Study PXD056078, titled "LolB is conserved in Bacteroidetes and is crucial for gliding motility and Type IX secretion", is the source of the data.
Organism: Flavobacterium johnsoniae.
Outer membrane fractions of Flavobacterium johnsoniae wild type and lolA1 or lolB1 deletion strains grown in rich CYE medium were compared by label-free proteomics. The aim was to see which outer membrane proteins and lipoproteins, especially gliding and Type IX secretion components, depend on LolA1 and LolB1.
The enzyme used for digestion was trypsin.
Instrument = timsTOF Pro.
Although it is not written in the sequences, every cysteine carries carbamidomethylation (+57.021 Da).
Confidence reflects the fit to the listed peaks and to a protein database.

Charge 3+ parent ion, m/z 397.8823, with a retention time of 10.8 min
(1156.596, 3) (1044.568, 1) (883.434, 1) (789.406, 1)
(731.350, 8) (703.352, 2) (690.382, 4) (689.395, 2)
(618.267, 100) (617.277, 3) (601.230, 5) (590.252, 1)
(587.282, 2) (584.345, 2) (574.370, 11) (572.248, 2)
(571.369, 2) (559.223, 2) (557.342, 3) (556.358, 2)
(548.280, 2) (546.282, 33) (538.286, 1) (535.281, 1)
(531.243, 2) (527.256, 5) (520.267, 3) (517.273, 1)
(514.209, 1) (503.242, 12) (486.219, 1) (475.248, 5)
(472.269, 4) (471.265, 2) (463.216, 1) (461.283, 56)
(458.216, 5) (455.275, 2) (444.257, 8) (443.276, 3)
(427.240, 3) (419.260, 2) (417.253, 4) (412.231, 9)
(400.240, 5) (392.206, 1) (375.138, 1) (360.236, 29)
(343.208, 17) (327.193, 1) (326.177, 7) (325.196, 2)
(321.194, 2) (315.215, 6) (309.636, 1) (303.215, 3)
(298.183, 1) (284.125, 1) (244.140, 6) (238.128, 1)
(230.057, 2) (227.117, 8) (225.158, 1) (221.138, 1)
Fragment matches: 303.215 -> y(2)+ +KR; 360.236 -> y(3)+ +G; 461.283 -> y(4)+ +T; 574.370 -> y(5)+ +L; 689.395 -> y(6)+ +D; 244.140 -> b(2)+ +SR; 343.208 -> b(3)+ +V; 503.242 -> b(4)+ +C; 618.267 -> b(5)+ +D; 309.636 -> b(5)++; 731.350 -> b(6)+ +L; 443.276 -> y(4)-H2O+; 444.257 -> y(4)-NH3+; 556.358 -> y(5)-H2O+; 557.342 -> y(5)-NH3+; 227.117 -> b(2)-NH3+; 325.196 -> b(3)-H2O+; 326.177 -> b(3)-NH3+; 486.219 -> b(4)-NH3+; 601.230 -> b(5)-NH3+; 315.215 -> a(3)+; 475.248 -> a(4)+; 703.352 -> a(6)+; 392.206 -> precursor-NH3+++
Sequences that fit:
1. SRVCDLTGKR [99%]
Calculated mass: 1190.6190 Da | Share of listed intensity explained: 71%